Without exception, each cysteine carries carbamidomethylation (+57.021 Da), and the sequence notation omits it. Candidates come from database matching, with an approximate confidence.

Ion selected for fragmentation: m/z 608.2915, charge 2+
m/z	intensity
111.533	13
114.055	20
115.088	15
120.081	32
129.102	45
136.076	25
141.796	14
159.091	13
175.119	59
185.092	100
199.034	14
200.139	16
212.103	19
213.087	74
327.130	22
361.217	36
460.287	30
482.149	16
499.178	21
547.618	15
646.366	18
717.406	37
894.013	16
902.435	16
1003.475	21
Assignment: [Delta:H(2)C(2)]-ADNGDAWVSVR [0.90]
Modifications: an acetaldehyde adduct on the N-terminus; Theoretical neutral mass: 1214.5680 Da; Precursor mass error: +0.4 ppm; Matched intensity: 60%; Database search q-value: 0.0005; Protein match: Chaperone protein DnaK (dnaK, Q0K757); Position in protein: 96-106; Neutral mass: 1214.568 Da; Stretches of unproven order: A1-D2, G4-D5, S9-V10
Assignments: 159.091 (Imm-W) | 175.119 (y1+) | 185.092 (a2+) | 213.087 (b2+) | 327.130 (b3+) | 361.217 (y3+) | 460.287 (y4+) | 482.149 (b5-NH3+) | 499.178 (b5+) | 646.366 (y5+) | 717.406 (y6+)

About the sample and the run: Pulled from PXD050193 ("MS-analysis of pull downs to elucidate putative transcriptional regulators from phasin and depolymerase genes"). Sample: Cupriavidus necator H16. Sample details: strain: Re2058/pCB113 (derived from H16); material: promoter pull-down eluate from crude protein extract; medium: mineral salts medium with canola oil and urea; treatment: promoter DNA pull-down. enzyme=trypsin. Note that the instrument was Q Exactive HF. Fragment m/z values are singly charged equivalents where a charge could be assigned, and as recorded otherwise.